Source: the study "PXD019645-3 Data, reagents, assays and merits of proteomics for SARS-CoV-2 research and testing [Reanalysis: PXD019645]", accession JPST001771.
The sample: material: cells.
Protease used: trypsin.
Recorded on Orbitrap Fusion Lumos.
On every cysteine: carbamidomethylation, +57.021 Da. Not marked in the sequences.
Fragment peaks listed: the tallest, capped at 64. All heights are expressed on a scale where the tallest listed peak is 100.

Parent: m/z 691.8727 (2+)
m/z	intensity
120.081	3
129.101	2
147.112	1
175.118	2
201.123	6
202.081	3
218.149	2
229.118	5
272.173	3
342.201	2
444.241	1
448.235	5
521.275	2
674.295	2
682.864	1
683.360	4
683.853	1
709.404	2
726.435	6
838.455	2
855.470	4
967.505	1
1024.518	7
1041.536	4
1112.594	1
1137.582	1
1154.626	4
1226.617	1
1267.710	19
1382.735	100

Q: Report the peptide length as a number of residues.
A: 12 residues long.

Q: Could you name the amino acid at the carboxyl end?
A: Arginine, written R.

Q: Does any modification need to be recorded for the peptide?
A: Negative.

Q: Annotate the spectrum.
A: 1382.735 (parent), 1267.710 (y11), 1024.518 (y9-NH3), 201.123 (a2), 726.435 (y6), 229.118 (b2), 855.470 (y7), 1154.626 (y10), 683.360 (parent-NH3^2), 1041.536 (y9), 272.173 (y2), 838.455 (y7-NH3), 175.118 (y1), 709.404 (y6-NH3), 521.275 (y9^2), 342.201 (b3), 682.864 (parent-H2O^2)

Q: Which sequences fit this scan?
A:
  DLLGEEGLQRPR	99%

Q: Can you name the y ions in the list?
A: y1, y2, y6, y7, y9, y10 and y11.

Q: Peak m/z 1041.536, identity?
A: At m/z 1041.536: y9, corresponding to the last 9 residues (GEEGLQRPR), charge 1+.